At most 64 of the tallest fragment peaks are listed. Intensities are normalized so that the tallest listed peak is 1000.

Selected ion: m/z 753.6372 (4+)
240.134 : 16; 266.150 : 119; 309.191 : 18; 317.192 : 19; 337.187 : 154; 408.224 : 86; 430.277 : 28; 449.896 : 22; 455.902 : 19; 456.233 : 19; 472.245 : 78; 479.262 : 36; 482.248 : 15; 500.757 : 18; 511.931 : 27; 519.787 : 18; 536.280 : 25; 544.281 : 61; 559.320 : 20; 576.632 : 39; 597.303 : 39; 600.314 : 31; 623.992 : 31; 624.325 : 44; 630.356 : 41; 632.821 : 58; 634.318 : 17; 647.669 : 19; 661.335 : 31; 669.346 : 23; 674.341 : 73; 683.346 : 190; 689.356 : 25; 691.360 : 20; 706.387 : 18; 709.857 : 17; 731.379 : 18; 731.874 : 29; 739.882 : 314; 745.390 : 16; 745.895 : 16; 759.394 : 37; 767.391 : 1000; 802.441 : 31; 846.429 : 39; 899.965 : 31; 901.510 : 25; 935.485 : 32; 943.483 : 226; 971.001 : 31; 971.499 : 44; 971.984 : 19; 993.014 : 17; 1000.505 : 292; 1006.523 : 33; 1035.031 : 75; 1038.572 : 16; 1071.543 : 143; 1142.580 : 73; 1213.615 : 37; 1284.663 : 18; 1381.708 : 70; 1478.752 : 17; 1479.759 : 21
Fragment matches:
317.192  y3
430.277  y4
559.320  y5
630.356  y6
759.394  y7
846.429  y8
943.483  y9
472.245  y9++
1000.505  y10
500.757  y10++
1071.543  y11
536.280  y11++
1142.580  y12
1213.615  y13
1284.663  y14
1381.708  y15
691.360  y15++
1478.752  y16
739.882  y16++
597.303  b12++
632.821  b13++
683.346  b14++
455.902  b14+++
731.874  b15++
767.391  b16++
511.931  b16+++
544.281  b17+++
576.632  b18+++
899.965  b19++
600.314  b19+++
935.485  b20++
623.992  b20+++
971.001  b21++
647.669  b21+++
1006.523  b22++
1035.031  b23++
634.318  y14-NH3++
482.248  b4-NH3
674.341  b14-H2O++
240.134  int PAA
266.150  int PPA
337.187  int PPAA
408.224  int PPAAA
479.262  int PPAAAA
456.233  b14+++ 13C
624.325  b20+++ 13C
971.499  b21++ 13C
1479.759  y16 13C
Top hit: RGERPPAASEAAATPAPPAAAAGPSEAELAAR (prob. 99%)
Mods: none
Error: -0.8 ppm
Bonds covered: 18 of 31
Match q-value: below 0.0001
From protein: Translation initiation factor 2 (Pden_1931, A1B3D0)
Residues: 908-939
Neutral mass: 3010.520 Da
Order taken from the database: R1-A12, A30-R32

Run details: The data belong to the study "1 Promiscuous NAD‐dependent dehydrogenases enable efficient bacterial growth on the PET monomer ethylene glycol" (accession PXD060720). The biological source of the sample is Paracoccus denitrificans SD1. The digest was prepared with trypsin. Acquisition: HCD on Orbitrap Exploris 480.